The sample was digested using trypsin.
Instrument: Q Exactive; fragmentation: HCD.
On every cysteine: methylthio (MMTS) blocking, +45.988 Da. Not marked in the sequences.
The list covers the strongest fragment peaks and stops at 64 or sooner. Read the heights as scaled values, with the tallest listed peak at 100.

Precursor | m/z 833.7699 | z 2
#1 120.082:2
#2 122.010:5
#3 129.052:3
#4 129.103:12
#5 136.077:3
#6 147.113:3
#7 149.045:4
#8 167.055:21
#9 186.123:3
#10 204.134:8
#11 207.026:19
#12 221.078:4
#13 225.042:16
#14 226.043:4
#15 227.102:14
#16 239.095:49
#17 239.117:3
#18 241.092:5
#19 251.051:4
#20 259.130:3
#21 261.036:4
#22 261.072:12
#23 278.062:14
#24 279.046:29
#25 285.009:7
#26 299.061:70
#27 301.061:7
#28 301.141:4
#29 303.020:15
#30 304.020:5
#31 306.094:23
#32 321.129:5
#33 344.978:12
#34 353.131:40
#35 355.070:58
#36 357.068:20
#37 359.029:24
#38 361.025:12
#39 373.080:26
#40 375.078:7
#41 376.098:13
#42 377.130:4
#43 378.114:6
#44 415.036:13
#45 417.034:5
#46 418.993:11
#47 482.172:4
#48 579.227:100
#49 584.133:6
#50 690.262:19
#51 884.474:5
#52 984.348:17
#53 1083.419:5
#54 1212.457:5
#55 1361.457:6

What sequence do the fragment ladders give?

The precursor has m/z 833.7699 and charge 2+, which gives a neutral mass of 1665.525 Da.

For the y series, read from the C-terminus and start from water plus a proton (19.018):
y1 147.113: +128.095 = K
y2 204.134: +57.021 = G
y3 353.131: +148.997 = C(+45.99)
y4 482.172: +129.041 = E
y5 579.227: +97.055 = P
y 984.348: +405.121 = a gap, left open
y 1083.419: +99.071 = V
y 1212.457: +129.038 = E
y 1361.457: +149.000 = C(+45.99)
End of the y ladder to MH+: 305.08 = a gap, left open

b ions read from the N-terminal end; the starting point is a proton (1.007):
b2 207.026: +206.019 = a mass that would fit C(+45.99) + G
b3 306.094: +99.068 = V
b5 584.133: +278.039 = a mass that would fit C(+45.99) + E

That gives [206.019]VCEV[405.121]PECGK; these steps do not settle the rest.

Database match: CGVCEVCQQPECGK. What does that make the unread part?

The gap of 206.019 is C[Methylthio]G, calculated 206.018.
The gap of 405.121 is C[Methylthio]QQ, calculated 405.114.
The whole peptide comes to 1665.528 Da, against 1665.525 measured.

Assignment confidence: very high, 99%
Interpreted peaks: y1 (147.113), y2 (204.134), y3 (353.131), y4 (482.172), y5 (579.227), y8 (984.348), y9 (1083.419), y10 (1212.457), y11 (1361.457), b2 (207.026), b3 (306.094), b5 (584.133), y1-H2O (129.103), y2-H2O (186.123), y6-NH3 (690.262), a1 (122.010), PEC internal (376.098), VCQ internal (377.130), VCE internal (378.114)